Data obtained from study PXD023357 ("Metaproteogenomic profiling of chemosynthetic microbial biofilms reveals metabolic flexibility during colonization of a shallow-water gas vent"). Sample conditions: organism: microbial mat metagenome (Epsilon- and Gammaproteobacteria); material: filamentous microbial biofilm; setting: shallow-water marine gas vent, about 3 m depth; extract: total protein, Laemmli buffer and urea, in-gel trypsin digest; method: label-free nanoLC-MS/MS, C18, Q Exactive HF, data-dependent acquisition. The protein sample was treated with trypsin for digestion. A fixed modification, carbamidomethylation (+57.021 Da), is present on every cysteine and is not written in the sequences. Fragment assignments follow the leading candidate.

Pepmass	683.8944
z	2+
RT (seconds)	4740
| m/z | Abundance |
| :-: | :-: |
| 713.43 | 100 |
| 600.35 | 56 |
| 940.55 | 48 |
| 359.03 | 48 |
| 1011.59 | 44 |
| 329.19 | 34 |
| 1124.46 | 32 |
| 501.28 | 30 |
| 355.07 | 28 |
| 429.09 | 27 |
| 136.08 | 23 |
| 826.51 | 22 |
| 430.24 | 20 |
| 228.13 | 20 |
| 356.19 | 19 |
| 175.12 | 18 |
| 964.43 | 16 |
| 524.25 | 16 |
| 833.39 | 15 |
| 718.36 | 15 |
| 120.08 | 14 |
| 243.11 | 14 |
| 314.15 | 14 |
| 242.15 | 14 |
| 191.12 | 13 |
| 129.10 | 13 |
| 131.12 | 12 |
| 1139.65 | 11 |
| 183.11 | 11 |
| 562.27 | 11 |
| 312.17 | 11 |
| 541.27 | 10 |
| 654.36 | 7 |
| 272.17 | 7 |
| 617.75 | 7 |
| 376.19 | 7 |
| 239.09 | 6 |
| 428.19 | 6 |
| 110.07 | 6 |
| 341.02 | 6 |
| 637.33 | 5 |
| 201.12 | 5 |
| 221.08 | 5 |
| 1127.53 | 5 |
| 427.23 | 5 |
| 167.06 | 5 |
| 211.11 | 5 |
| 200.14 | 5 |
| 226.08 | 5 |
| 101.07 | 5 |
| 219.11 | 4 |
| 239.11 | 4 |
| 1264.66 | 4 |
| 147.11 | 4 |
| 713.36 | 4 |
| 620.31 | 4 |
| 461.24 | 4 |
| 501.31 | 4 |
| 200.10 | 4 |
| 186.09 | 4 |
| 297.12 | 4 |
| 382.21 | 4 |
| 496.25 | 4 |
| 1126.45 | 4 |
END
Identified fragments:
- 713.43: y7
- 600.35: y6
- 940.55: y9
- 1011.59: y10
- 329.19: y3
- 501.28: y5
- 826.51: y8
- 430.24: y4
- 228.13: b2
- 356.19: b3
- 175.12: y1
- 524.25: b5-NH3
- 243.11: NQ internal
- 314.15: NQA internal
- 1139.65: y11
- 312.17: y3-NH3
- 541.27: b5
- 654.36: b6
- 428.19: NQAN internal
- 637.33: b6-NH3
- 427.23: b4
- 211.11: b2-NH3
- 200.14: a2
- 101.07: immonium Q
- 200.10: QA internal
- 186.09: AN internal
Hits:
  INQANIIVATPGR (0.99)
Elemental formula: C59H103N19O18 | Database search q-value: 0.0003 | Precursor neutral mass: 1365.774 Da